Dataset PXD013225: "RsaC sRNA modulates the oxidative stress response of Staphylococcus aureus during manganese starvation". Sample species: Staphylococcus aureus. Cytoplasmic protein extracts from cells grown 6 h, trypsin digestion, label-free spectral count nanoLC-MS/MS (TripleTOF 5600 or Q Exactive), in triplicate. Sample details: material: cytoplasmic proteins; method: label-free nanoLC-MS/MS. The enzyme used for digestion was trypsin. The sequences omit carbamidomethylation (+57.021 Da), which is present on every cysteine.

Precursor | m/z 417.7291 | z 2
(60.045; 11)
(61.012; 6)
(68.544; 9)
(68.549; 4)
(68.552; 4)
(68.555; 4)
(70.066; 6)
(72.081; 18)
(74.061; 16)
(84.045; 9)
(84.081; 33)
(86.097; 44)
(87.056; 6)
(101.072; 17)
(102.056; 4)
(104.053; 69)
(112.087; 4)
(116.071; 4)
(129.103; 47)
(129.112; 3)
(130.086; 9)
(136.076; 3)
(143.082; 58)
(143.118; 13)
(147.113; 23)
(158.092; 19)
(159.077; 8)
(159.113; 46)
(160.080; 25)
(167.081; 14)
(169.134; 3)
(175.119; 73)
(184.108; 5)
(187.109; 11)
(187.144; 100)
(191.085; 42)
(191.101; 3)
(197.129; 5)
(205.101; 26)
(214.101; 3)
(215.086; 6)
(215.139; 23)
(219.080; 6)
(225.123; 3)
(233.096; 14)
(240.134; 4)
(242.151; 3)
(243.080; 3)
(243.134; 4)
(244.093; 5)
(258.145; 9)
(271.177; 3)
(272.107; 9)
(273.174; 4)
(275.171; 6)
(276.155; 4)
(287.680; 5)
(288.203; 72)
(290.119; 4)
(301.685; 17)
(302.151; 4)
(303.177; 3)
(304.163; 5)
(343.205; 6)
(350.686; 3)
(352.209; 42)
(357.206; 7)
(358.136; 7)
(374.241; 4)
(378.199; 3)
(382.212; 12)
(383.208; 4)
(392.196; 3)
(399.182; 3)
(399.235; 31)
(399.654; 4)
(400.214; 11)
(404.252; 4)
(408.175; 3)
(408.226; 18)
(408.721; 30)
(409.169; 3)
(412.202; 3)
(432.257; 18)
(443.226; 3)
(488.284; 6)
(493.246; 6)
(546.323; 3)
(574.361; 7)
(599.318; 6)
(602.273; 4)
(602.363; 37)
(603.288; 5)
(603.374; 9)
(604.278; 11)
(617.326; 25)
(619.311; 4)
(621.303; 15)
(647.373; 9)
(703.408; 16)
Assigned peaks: y1 +R (175.119), y2 +E (304.163), y3 +K (432.257), y4^2 +I (273.174), y5 +G (602.363), y5^2 (301.685), y6 +T (703.408), y6^2 (352.209), b2 +MT (233.096), b3 +G (290.119), y1-17 (158.092), y6-18^2 (343.205), b2-18 (215.086), b3-18 (272.107), a2 (205.101), precursor-18^2 (408.721), T immonium (74.061), E-18 immonium (84.045), K-17 immonium (84.081), L/I immonium (86.097), E immonium (102.056), M immonium (104.053), R-17 immonium (112.087), R immonium (129.112)
Best hit: MTGIKER 0.99
Mods: none
Molecular formula: C34H63N11O11S
Calculated monoisotopic mass: 833.4429 Da
Precursor mass error: +0.9 ppm
Bond coverage: 6 of 6
Organism: Staphylococcus aureus